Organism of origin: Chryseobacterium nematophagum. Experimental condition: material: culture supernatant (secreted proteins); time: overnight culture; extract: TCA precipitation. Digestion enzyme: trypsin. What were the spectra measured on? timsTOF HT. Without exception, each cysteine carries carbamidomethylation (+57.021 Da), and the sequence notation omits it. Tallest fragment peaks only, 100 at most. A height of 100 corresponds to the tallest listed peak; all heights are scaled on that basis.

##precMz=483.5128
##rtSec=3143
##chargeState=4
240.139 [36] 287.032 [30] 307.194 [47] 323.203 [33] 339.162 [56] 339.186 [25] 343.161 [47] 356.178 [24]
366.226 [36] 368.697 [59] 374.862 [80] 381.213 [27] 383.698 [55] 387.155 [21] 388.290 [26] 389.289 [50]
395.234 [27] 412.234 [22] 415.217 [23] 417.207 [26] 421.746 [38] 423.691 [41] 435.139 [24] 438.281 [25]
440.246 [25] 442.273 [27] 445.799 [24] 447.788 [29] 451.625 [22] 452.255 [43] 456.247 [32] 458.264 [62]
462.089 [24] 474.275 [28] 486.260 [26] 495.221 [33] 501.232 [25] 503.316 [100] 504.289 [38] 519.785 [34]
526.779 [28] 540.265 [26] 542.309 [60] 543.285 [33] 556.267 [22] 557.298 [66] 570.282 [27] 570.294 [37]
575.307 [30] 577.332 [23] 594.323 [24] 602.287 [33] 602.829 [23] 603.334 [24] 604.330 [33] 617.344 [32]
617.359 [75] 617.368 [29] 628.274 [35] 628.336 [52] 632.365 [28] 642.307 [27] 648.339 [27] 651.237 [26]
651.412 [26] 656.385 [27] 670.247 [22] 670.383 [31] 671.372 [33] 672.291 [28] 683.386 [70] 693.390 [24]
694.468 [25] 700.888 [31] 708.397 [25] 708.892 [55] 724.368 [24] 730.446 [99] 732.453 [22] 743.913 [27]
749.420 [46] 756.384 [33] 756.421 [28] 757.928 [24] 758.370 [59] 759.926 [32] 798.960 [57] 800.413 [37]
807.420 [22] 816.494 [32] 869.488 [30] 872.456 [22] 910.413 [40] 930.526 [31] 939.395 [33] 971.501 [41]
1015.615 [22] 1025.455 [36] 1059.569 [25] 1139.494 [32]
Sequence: TTDVVKDIEAELNDLKK (0.99)
Modifications: none | Chemical formula: C83H143N21O31 | Precursor mass error: -2.0 ppm | Intensity explained: 15% | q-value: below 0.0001 | From protein: YtxH domain-containing protein (D1631_10565, A0A3M7TJH8) | Position in protein: 100-116 | Protein's organism: Chryseobacterium nematophagum | Observed mass: 1930.022 Da
Fragment assignments: 388.290 (y3), 503.316 (y4), 617.359 (y5), 708.397 (y12(2+)), 730.446 (y6), 749.420 (y13-NH3(2+)), 757.928 (y13(2+)), 798.960 (y14-NH3(2+)), 872.456 (b8), 930.526 (y8), 1059.569 (y9)